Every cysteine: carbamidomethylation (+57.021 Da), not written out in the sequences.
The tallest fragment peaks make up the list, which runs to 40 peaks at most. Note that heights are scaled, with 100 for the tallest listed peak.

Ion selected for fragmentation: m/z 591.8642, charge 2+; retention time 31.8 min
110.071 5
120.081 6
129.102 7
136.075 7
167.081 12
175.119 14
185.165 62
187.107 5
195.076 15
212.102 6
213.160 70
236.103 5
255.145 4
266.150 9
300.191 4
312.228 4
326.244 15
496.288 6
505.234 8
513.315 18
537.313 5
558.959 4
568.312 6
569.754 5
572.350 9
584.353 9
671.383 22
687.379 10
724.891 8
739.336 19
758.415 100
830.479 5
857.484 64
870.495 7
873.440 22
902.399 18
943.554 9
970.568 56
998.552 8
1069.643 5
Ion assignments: y(1) at 175.119; y(4) at 513.315; y(5) at 584.353; y(6) at 671.383; y(7) at 758.415; y(8) at 857.484; y(9) at 970.568; y(10) at 1069.643; b(2) at 213.160; b(3) at 326.244; y(4)-NH3 at 496.288; a(2) at 185.165; int. VS at 187.107; int. IVS at 300.191; int. VIV at 312.228
ID: IVIVSSAPQIR
Posterior probability: 99%
Elemental formula: C53H95N15O15; Mass error: +0.5 ppm; Backbone bonds with an ion: 8 of 10; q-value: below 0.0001; Protein match: Amidophosphoribosyltransferase (Fjoh_1130, A5FKV7); Position in protein: 485-495; Observed mass: 1181.714 Da; Order not shown by the fragments: P8-I10

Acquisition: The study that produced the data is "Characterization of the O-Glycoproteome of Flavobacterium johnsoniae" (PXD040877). The sample was sourced from Flavobacterium johnsoniae UW101. The sample: strain: UW101; extract: SDS-PAGE gel bands, trypsin digest. Proteolytic enzyme: trypsin. Data were collected on Orbitrap Fusion Lumos.